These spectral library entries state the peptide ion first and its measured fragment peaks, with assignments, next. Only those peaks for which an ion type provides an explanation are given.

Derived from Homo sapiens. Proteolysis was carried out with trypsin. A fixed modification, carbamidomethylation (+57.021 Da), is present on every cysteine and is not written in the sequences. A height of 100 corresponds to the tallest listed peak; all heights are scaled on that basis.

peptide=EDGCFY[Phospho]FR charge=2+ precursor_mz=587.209
picco 322.192: 33 y2
picco 444.122: 19 b4-H2O
picco 565.219: 56 y3
picco 578.208: 14 prec-H2O++
picco 712.287: 100 y4
picco 855.303: 11 y5-NH3
picco 872.323: 25 y5
picco 929.349: 58 y6
picco 1044.367: 19 y7
Assignment confidence: 99%

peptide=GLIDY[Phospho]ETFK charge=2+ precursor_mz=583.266
picco 294.182: 2 y2
picco 395.228: 2 y3
picco 488.103: 11 int DY[Phospho]E
picco 498.212: 12 y7++
picco 524.266: 5 y4
picco 767.302: 28 y5
picco 864.332: 3 y6-H2O
picco 882.327: 100 y6
picco 995.410: 65 y7
picco 1108.475: 3 y8
Assignment confidence: 99%

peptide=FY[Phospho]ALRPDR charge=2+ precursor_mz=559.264
picco 328.694: 77 y5++
picco 363.110: 46 a2
picco 364.216: 80 y6++
picco 387.195: 65 y3
picco 391.108: 32 b2
picco 526.280: 31 y4-NH3
picco 550.260: 35 prec-H2O++
picco 550.748: 35 prec-NH3++
picco 638.381: 27 y5-H2O
picco 710.395: 32 y6-NH3
picco 731.329: 100 b5
picco 943.403: 67 b7
picco 970.452: 29 y7
Assignment confidence: 99%